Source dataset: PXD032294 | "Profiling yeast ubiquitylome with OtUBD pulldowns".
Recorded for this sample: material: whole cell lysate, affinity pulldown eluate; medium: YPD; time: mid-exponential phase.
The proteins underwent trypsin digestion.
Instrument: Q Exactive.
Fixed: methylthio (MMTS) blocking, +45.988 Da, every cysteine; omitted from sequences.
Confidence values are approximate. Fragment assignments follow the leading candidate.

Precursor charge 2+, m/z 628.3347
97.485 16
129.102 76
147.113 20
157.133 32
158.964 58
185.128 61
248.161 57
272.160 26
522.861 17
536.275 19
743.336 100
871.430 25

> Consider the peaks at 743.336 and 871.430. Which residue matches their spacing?
The observed gap, 128.094, agrees with the residue mass of lysine (K), 128.095.

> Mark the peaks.
147.113  y1
248.161  y2
743.336  y6
871.430  y7
536.275  y9^2+
185.128  b2
272.160  b3
129.102  y1-18
157.133  a2

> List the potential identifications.
1) IASLKHDNETK (prob. 99%)

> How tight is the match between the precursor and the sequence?
Compared with the calculated m/z (628.3357), the error amounts to -1.6 ppm.

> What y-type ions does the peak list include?
y1, y2, y6, y7 and y9.